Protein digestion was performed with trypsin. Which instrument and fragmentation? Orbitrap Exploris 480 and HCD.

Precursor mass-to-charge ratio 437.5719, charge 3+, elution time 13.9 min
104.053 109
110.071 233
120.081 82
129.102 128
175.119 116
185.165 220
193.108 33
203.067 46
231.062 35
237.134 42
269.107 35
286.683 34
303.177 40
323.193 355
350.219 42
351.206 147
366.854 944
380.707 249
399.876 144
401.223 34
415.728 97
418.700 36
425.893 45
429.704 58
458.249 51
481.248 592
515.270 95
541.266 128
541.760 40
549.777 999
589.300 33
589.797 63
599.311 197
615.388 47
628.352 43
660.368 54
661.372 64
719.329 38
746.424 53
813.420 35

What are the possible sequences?
LVHMEERLGAR 99%

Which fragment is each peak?
104.05 [imm(M)], 110.07 [imm(H)], 175.12 [y1+], 185.17 [a2+], 237.13 [internal-VH], 269.11 [internal-HM], 286.68 [y5++], 303.18 [y3+], 350.22 [b3+], 351.21 [y6++], 366.85 [y9+++], 399.88 [y10+++], 415.73 [y7++], 481.25 [y8++], 541.27 [y9-NH3++], 549.78 [y9++], 599.31 [y10++], 813.42 [y7-NH3+]